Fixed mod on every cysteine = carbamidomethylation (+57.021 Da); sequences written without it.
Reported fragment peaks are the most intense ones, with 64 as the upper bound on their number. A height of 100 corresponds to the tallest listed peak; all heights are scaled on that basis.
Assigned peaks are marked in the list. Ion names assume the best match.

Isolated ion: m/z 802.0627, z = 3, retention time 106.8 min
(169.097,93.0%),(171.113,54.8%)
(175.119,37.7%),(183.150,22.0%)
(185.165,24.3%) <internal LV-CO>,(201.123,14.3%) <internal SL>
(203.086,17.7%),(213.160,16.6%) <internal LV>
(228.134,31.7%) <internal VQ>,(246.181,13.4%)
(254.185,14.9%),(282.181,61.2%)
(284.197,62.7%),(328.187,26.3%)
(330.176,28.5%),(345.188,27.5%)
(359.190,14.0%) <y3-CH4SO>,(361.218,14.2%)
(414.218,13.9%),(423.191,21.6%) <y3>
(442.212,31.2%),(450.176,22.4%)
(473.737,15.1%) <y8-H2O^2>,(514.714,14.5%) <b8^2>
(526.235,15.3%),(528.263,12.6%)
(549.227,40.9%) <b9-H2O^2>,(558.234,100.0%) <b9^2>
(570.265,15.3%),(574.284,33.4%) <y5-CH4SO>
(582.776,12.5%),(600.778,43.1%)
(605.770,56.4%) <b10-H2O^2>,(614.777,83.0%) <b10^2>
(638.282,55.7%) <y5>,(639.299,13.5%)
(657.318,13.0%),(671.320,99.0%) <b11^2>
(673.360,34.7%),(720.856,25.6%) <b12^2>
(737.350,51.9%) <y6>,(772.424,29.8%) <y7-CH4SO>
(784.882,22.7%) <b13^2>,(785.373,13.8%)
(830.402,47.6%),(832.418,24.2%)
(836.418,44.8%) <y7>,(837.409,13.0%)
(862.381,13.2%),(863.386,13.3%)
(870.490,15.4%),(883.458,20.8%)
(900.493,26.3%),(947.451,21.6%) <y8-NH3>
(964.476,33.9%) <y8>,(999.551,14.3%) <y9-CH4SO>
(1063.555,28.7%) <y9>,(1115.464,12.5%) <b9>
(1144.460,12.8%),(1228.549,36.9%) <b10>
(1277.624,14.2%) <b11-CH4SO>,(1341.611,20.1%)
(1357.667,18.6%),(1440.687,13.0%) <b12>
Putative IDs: {"MM[+15.9949]HTRPEESLLVQVVSQM[+15.9949]EK": "medium", "M[+15.9949]MHTRPEESLLVQVVSQM[+15.9949]EK": "very low"}
Same sequence; the site is what is uncertain.

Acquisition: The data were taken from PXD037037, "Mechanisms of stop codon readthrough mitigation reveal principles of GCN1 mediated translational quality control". The study's record names Caenorhabditis elegans and Homo sapiens. The protease here was trypsin. Spectra were recorded on Q Exactive HF using HCD fragmentation.